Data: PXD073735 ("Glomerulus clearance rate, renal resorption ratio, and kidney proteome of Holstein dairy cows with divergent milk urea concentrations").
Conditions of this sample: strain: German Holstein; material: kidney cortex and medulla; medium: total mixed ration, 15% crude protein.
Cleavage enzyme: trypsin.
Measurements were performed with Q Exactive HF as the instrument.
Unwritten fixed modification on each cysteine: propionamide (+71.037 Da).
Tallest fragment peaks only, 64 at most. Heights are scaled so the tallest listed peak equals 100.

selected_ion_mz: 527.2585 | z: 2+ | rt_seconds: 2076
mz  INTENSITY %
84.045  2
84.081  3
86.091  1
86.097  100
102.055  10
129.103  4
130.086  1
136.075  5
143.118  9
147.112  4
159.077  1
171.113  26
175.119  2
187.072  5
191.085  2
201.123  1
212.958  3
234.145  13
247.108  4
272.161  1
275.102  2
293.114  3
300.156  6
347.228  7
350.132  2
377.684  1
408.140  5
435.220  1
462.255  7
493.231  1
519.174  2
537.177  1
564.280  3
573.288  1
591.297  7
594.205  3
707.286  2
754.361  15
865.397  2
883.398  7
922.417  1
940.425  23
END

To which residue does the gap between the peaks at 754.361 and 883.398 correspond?
The gap amounts to 129.037; the matching residue is glutamate (E) at residue mass 129.043.

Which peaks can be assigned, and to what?
147.11 is y(1) +K | 234.15 is y(2) +S | 347.23 is y(3) +I | 462.26 is y(4) +D | 591.30 is y(5) +E | 754.36 is y(6) +Y | 377.68 is y(6)++ | 883.40 is y(7) +E | 940.43 is y(8) +G | 171.11 is b(2) +LG | 300.16 is b(3) +E | 707.29 is b(6) +YED | 129.10 is y(1)-H2O | 130.09 is y(1)-NH3 | 573.29 is y(5)-H2O | 865.40 is y(7)-H2O | 922.42 is y(8)-H2O | 143.12 is a(2) | 272.16 is a(3) | 159.08 is internal GE-CO | 187.07 is internal GE | 201.12 is internal IS | 275.10 is internal EY-H2O | 293.11 is internal EY | 350.13 is internal GEY | 408.14 is internal YED | 84.05 is immonium E-H2O | 84.08 is immonium K-NH3 | 86.10 is immonium L/I | 102.06 is immonium E | 136.08 is immonium Y

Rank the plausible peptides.
LGEYEDISK (99%)

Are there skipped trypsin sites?
Zero missed sites.

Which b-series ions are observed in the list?
b2, b3 and b6.

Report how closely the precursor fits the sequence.
m/z (calc) = 527.2586; error = -0.2 ppm.

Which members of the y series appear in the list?
y1, y2, y3, y4, y5, y6, y7 and y8.